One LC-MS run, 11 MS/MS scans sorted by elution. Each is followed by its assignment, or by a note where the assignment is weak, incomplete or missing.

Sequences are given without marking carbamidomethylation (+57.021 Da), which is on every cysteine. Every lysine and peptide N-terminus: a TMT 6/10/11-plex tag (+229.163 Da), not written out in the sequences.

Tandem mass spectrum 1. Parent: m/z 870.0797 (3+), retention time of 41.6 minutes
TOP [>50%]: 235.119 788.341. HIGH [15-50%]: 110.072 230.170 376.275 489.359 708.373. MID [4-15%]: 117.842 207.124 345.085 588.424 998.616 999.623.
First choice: TY[+79.9663]VDPHTY[+79.9663]EDPNQAVLK (75%); else TY[+79.9663]VDPHT[+79.9663]YEDPNQAVLK (15%)
These differ only in where the modification sits.
Protein: Ephrin type-A receptor 2 (EPHA2, P29317)
Peak labels for the leading candidate: 376.275 = y1 | 489.359 = y2 | 588.424 = y3 | 998.616 = y7 | 788.341 = b4 | 207.124 = PH-CO internal | 235.119 = PH internal | 345.085 = TY[+79.9663] internal | 110.072 = Imm-H | 230.170 = cleaved tag | 999.623 = y7 13C

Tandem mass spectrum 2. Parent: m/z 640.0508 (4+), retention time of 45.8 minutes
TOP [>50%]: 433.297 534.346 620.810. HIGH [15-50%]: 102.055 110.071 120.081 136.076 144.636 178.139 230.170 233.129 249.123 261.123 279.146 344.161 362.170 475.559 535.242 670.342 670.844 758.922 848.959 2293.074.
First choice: SKGHY[+79.9663]EVTGS[+79.9663]DDETGK (50%); else SKGHY[+79.9663]EVT[+79.9663]GSDDETGK (35%)
These differ only in where the modification sits.
Protein: Neuroblast differentiation-associated protein AHNAK (AHNAK, Q09666)
Peak labels for the leading candidate: 433.297 = y2 | 534.346 = y3 | 620.810 = b6^2 | 670.342 = b7^2 | 102.055 = Imm-E | 110.071 = Imm-H | 136.076 = Imm-Y | 230.170 = cleaved tag | 670.844 = b7^2 13C

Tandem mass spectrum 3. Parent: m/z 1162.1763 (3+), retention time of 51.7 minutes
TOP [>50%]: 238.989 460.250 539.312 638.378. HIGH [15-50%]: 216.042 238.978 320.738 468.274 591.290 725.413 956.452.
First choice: THAVSVSETDDY[+79.9663]AEIIDEEDTYTMPSTR (45%); else THAVSVS[+79.9663]ETDDYAEIIDEEDTYTMPSTR (25%); else THAVSVSET[+79.9663]DDYAEIIDEEDTYTMPSTR (15%)
These differ only in where the modification sits.
Protein: Focal adhesion kinase 1 (PTK2, Q05397)
Peak labels for the leading candidate: 460.250 = y4 | 591.290 = y5 | 956.452 = y8 | 468.274 = b2 | 539.312 = b3 | 638.378 = b4 | 725.413 = b5 | 216.042 = Imm-Y(ph)

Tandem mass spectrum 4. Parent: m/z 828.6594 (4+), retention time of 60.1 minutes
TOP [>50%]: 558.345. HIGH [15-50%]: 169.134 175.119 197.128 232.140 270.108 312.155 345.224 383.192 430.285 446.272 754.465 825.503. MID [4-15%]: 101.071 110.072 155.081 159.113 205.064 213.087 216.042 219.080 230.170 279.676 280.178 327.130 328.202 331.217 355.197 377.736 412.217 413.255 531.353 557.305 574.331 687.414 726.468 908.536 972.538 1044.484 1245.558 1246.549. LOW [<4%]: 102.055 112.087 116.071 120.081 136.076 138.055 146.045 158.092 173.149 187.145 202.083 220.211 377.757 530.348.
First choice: TVQPVAM[+15.9949]GPDGLPVDASSVSNNY[+79.9663]IQTLGR (95%)
Explained intensity: 85% | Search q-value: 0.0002 | Protein: Catenin delta-1 (CTNND1, O60716)
Peak labels: 175.119 = y1 | 232.140 = y2 | 345.224 = y3 | 446.272 = y4 | 574.331 = y5 | 687.414 = y6 | 1044.484 = y8 | 1245.558 = y10 | 331.217 = b1 | 430.285 = b2 | 558.345 = b3 | 754.465 = b5 | 825.503 = b6 | 972.538 = b7 | 158.092 = y1-NH3 | 328.202 = y3-NH3 | 557.305 = y5-NH3 | 908.536 = b7-CH4SO | 530.348 = a3 | 726.468 = a5 | 155.081 = GP internal | 169.134 = PV-CO internal | 197.128 = PV internal | 202.083 = SN internal | 205.064 = M[+15.9949]G internal | 213.087 = PD internal | 219.080 = AM[+15.9949] internal | 270.108 = GPD internal | 312.155 = PVD internal | 327.130 = GPDG internal | 383.192 = PDGL internal | 101.071 = Imm-Q | 112.087 = Imm-R-NH3 | 136.076 = Imm-Y | 216.042 = Imm-Y(ph) | 230.170 = cleaved tag

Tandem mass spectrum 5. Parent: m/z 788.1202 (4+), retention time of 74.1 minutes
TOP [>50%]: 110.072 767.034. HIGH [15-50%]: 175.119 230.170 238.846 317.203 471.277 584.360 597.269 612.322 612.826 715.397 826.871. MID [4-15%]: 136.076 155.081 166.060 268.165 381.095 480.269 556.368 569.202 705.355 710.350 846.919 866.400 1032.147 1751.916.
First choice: SPGLMSEDSNLHY[+79.9663]ADIQVCSRPHAR (85%)
Explained intensity: 75% | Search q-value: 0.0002 | Protein: Uncharacterized protein C11orf52 (C11orf52, Q96A22)
Peak labels: 175.119 = y1 | 480.269 = y4 | 612.322 = y10^2 | 705.355 = y12^2 | 826.871 = y13^2 | 597.269 = y14^3 | 317.203 = b1 | 471.277 = b3 | 584.360 = b4 | 715.397 = b5 | 866.400 = y7-NH3 | 556.368 = a4 | 155.081 = PG internal | 268.165 = PGL internal | 381.095 = HY[+79.9663] internal | 110.072 = Imm-H | 136.076 = Imm-Y | 230.170 = cleaved tag | 612.826 = y10^2 13C

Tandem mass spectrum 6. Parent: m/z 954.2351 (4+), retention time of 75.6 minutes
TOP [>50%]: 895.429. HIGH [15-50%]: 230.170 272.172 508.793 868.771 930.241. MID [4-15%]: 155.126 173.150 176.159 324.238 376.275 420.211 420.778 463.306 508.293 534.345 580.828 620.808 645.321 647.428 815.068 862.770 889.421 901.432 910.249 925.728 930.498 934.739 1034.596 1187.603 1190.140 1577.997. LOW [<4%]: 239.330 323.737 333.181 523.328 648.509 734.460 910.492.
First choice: SKGHY[+79.9663]EVTGS[+79.9663]DDETGKLQGSGVSLASK (25%); else SKGHY[+79.9663]EVTGSDDET[+79.9663]GKLQGSGVSLASK (20%); else SKGHY[+79.9663]EVT[+79.9663]GSDDETGKLQGSGVSLASK (15%)
These differ only in where the modification sits.
Peak labels for the leading candidate: 376.275 = y1 | 463.306 = y2 | 534.345 = y3 | 647.428 = y4 | 734.460 = y5 | 1034.596 = y9 | 1187.603 = y19^2 | 620.808 = b6^2 | 230.170 = cleaved tag

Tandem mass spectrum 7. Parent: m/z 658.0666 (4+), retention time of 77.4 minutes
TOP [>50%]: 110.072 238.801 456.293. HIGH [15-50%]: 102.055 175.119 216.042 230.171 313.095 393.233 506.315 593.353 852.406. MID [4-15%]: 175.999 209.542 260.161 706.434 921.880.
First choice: YLCEGTESPY[+79.9663]QTGQLHPAIR (40%); else YLCEGTES[+79.9663]PYQTGQLHPAIR (35%); else YLCEGTESPYQT[+79.9663]GQLHPAIR (10%)
These differ only in where the modification sits.
Protein: Receptor-type tyrosine-protein phosphatase kappa (PTPRK, Q15262)
Peak labels for the leading candidate: 175.119 = y1 | 456.293 = y4 | 593.353 = y5 | 706.434 = y6 | 393.233 = b1 | 506.315 = b2 | 852.406 = b5 | 102.055 = Imm-E | 110.072 = Imm-H | 216.042 = Imm-Y(ph) | 230.171 = cleaved tag

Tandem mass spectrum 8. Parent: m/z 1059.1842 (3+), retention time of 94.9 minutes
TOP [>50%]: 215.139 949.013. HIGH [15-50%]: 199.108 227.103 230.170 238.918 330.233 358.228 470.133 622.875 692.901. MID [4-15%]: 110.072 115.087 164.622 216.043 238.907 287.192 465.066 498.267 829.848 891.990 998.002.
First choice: GAPPSTFKGT[+79.9663]PTAENPEY[+79.9663]LGLDVPV (80%)
Peak labels: 215.139 = y2 | 287.192 = b1 | 358.228 = b2 | 622.875 = b8^2 | 998.002 = b15^2 | 692.901 = b10-H3PO4^2 | 891.990 = b14-H3PO4^2 | 949.013 = b15-H3PO4^2 | 330.233 = a2 | 199.108 = PT internal | 227.103 = PE internal | 470.133 = PEY[+79.9663] internal | 216.043 = Imm-Y(ph) | 230.170 = cleaved tag

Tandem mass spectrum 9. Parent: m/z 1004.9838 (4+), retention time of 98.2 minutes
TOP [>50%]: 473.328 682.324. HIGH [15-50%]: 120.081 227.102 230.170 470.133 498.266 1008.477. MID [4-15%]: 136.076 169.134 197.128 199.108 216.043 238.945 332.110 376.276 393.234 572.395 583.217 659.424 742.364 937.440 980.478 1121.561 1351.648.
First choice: YSSDPTGALTEDS[+79.9663]IDDTFLPVPEY[+79.9663]INQSVPK (45%); else YSSDPTGALTEDSIDDT[+79.9663]FLPVPEY[+79.9663]INQSVPK (30%); else YSSDPTGALT[+79.9663]EDSIDDTFLPVPEY[+79.9663]INQSVPK (5%)
These differ only in where the modification sits.
Peak labels for the leading candidate: 376.276 = y1 | 473.328 = y2 | 572.395 = y3 | 659.424 = y4 | 742.364 = y10^2 | 393.234 = b1 | 682.324 = b4 | 937.440 = b7 | 1008.477 = b8 | 1121.561 = b9 | 1351.648 = b11 | 980.478 = p-H3PO4^4 | 169.134 = PV-CO internal | 197.128 = PV internal | 199.108 = PT internal | 227.102 = PE internal | 470.133 = PEY[+79.9663] internal | 583.217 = PEY[+79.9663]I internal | 120.081 = Imm-F | 136.076 = Imm-Y | 216.043 = Imm-Y(ph) | 230.170 = cleaved tag

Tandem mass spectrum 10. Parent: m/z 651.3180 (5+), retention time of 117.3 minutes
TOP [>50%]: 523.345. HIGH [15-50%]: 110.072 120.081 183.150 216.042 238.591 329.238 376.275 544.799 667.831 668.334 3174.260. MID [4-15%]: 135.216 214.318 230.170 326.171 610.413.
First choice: VPLAHPEDMDPSDNY[+79.9663]AEPIDTIFK (80%); else VPLAHPEDMDPSDNYAEPIDT[+79.9663]IFK (5%)
These differ only in where the modification sits.
Protein: Rho GTPase-activating protein 5 (ARHGAP5, Q13017)
Peak labels for the leading candidate: 376.275 = y1 | 523.345 = y2 | 329.238 = b1 | 610.413 = b4 | 544.799 = b8^2 | 667.831 = b10^2 | 326.171 = PID internal | 110.072 = Imm-H | 120.081 = Imm-F | 216.042 = Imm-Y(ph) | 230.170 = cleaved tag

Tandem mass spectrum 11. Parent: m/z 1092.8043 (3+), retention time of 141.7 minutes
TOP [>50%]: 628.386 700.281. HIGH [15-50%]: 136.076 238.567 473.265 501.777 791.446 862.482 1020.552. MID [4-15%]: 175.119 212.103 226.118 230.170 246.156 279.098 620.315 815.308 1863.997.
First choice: GLLDYATGAIGSVYDMDDDEMDPNY[+79.9663]AR (85%)
Explained intensity: 76% | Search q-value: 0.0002 | Protein: Partitioning defective 3 homolog B (PARD3B, Q8TEW8)
Peak labels: 175.119 = y1 | 246.156 = y2 | 700.281 = y5 | 815.308 = y6 | 628.386 = b4 | 791.446 = b5 | 862.482 = b6 | 1020.552 = b8 | 212.103 = PN internal | 279.098 = DY internal | 136.076 = Imm-Y | 230.170 = cleaved tag

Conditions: This one is from Homo sapiens. Conditions of this sample: material: epithelial cells; health: HER2-positive breast cancer; extract: phosphotyrosine immunoprecipitation and IMAC phosphopeptide enrichment. Digestion of the proteins employed trypsin. Fragmentation: HCD; instrument: Q Exactive.